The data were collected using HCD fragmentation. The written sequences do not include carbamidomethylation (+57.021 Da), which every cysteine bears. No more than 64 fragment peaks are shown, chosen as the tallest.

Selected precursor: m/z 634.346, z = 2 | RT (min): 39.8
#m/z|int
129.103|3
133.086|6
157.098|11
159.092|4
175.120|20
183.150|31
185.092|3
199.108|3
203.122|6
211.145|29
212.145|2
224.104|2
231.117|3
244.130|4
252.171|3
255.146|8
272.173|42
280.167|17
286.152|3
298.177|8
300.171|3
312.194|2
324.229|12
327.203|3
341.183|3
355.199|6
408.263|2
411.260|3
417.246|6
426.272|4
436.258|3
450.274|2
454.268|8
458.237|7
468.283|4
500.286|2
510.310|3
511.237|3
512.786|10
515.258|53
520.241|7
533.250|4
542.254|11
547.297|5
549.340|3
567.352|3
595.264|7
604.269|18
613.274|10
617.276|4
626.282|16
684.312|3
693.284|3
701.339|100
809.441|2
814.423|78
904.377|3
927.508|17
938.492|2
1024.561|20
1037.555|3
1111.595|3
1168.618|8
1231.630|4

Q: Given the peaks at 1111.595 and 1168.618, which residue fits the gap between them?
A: The residue mass of glycine (G) is 57.021, which matches the gap of 57.023.

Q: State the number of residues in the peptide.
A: Residue count: 12.

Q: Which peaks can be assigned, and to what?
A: y1 +R = 175.120 | y2 +P = 272.173 | y4 +GE = 458.237 | y5 +G = 515.258 | y6 +W = 701.339 | y7 +I = 814.423 | y8 +I = 927.508 | y9 +P = 1024.561 | y9²⁺ = 512.786 | y10 +S = 1111.595 | y11 +G = 1168.618 | b2 +VG = 157.098 | b3 +S = 244.130 | b4 +P = 341.183 | b5 +I = 454.268 | b6 +I = 567.352 | y2-NH3 = 255.146 | y6-NH3 = 684.312 | y10-H2O²⁺ = 547.297 | b5-H2O = 436.258 | b6-H2O = 549.340 | a2 = 129.103 | a5 = 426.272 | int PI-CO = 183.150 | int SP = 185.092 | int PI = 211.145 | int SPI-H2O = 280.167 | int SPI = 298.177 | int IW = 300.171 | int PII = 324.229 | int GSPI = 355.199 | int SPII = 411.260 | int PIIW = 510.310 | immonium W = 159.092

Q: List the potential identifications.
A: VGSPIIWGGEPR
Est. probability: 0.99

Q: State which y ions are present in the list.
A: y1, y2, y4, y5, y6, y7, y8, y9, y10 and y11.